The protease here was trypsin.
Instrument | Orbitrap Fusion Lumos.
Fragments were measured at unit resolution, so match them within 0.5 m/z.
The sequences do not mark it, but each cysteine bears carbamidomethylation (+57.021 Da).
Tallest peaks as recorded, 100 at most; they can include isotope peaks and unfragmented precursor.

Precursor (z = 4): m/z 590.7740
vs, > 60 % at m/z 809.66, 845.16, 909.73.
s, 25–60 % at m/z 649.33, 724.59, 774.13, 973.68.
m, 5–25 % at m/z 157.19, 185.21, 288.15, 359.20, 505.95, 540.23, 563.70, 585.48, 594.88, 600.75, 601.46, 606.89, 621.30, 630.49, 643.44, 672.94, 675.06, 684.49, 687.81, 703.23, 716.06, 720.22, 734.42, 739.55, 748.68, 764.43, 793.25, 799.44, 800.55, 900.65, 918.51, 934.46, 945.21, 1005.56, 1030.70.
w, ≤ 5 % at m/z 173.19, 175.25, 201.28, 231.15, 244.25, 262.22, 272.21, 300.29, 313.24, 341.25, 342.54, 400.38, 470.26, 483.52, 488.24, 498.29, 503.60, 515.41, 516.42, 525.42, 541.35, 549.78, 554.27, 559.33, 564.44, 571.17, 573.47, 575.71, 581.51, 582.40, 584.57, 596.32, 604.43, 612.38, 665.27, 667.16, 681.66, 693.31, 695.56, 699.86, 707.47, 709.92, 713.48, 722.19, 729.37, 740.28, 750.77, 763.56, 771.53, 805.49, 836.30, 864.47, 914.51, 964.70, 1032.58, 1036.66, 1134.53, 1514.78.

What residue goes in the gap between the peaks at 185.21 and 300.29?
The difference is 115.08, which corresponds to aspartate (D), residue mass 115.03.

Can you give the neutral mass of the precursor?
2359.067 Da, found by subtracting 1.00728 from the m/z and multiplying the difference by 4.

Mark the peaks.
909.73 [y(16)++]; 845.16 [y(15)++]; 809.66 [y(14)++]; 774.13 [y(13)++]; 724.59 [y(12)++]; 973.68 [y(18)++]; 157.19 [a(2) or y(1)-H2O]; 945.21 [y(17)++]; 675.06 [y(11)++]; 900.65 [y(16)-H2O++]; 585.48 [y(5)]; 185.21 [b(2)]; 606.89 [y(16)+++]; 630.49 [y(17)+++]; 684.49 [y(6)]; 563.70 [y(15)+++]; 799.44 [y(7)]; 498.29 [y(4)]; 300.29 [b(3)]; 175.25 [y(1)]; 914.51 [y(8)]; 525.42 [b(6)-H2O]

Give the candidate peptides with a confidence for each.
1. ALDDGAEAAVVYRDDDVSHADR | confident

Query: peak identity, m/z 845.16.
Ion y(15)++ is the peak at m/z 845.16: the last 15 residues (AAVVYRDDDVSHADR), charge 2+.

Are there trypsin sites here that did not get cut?
1 left uncut: after R13.